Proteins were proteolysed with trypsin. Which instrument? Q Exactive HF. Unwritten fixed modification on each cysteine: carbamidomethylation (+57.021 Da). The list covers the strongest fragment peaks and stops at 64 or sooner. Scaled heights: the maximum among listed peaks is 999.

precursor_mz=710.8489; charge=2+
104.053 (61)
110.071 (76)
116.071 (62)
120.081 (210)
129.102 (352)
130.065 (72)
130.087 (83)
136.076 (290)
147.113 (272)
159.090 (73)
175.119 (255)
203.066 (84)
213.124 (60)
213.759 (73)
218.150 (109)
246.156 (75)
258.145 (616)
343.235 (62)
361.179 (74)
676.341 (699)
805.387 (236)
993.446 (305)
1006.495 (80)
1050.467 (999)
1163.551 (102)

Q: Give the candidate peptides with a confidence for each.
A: SGLLGGMEPFAGER (prob. 0.99)

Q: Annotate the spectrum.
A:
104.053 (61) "imm(M)"
110.071 (76) "?"
116.071 (62) "?"
120.081 (210) "imm(F)"
129.102 (352) "?"
130.065 (72) "?"
130.087 (83) "?"
136.076 (290) "?"
147.113 (272) "?"
159.090 (73) "?"
175.119 (255) "y1"
203.066 (84) "?"
213.124 (60) "?"
213.759 (73) "?"
218.150 (109) "?"
246.156 (75) "?"
258.145 (616) "b3"
343.235 (62) "?"
361.179 (74) "y3"
676.341 (699) "y6"
805.387 (236) "y7"
993.446 (305) "y9"
1006.495 (80) "?"
1050.467 (999) "y10"
1163.551 (102) "y11"

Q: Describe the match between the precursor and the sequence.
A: With a calculated m/z of 710.8481, the error comes to +1.1 ppm.

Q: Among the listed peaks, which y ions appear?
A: y1, y3, y6, y7, y9, y10 and y11.

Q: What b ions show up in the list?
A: b3.

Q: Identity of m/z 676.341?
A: You are looking at y6 at m/z 676.341, which corresponds to the last 6 residues (PFAGER), charge 1+.